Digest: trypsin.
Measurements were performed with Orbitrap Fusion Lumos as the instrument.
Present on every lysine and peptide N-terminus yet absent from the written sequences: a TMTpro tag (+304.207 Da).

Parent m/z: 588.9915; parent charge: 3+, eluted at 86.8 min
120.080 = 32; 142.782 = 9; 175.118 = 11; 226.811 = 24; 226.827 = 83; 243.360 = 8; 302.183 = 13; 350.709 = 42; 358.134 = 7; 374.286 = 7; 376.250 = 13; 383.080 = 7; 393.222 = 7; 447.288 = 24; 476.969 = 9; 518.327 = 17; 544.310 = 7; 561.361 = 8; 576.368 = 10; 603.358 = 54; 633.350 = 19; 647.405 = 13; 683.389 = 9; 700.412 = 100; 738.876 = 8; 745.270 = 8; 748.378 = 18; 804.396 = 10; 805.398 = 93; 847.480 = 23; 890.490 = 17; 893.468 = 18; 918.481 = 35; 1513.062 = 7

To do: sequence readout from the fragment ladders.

The neutral mass calculated from the precursor m/z 588.9915 and charge 3+ is 1763.953 Da.

The y series is read from the C-terminus and starts from water plus a proton (19.018):
y1 175.118: +156.100 = R
y3 393.222: +218.104 = a gap (could be A + F, in either order)
y5 603.358: +210.136 = a gap (could be L/I + P, in either order)
y6 700.412: +97.054 = P
y7 847.480: +147.068 = F
Final y -> MH+: 917.48 = a stretch that the mass alone does not identify

b ladder (N-terminus first), start = proton (1.007):
b1 376.250: +375.243 = A with the terminal +304.21
b2 447.288: +71.038 = A
b3 518.327: +71.039 = A
b4 633.350: +115.023 = D
b5 748.378: +115.028 = D
b6 805.398: +57.020 = G
b7 918.481: +113.083 = L/I

Sequence with mass gaps: AAADDGLFP[210.136][218.104]R. L is written for L/I.

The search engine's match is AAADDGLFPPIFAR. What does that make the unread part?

- PI: calculated 210.137, observed 210.136
- FA: calculated 218.106, observed 218.104
Its calculated mass is 1763.953 Da, and the precursor gives 1763.953.

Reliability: 99%
Ions assigned: 175.118 (y1), 393.222 (y3), 603.358 (y5), 302.183 (y5^2+), 700.412 (y6), 350.709 (y6^2+), 847.480 (y7), 376.250 (b1), 447.288 (b2), 518.327 (b3), 633.350 (b4), 748.378 (b5), 805.398 (b6), 918.481 (b7), 683.389 (y6-17), 890.490 (a7), 120.080 (Imm-F)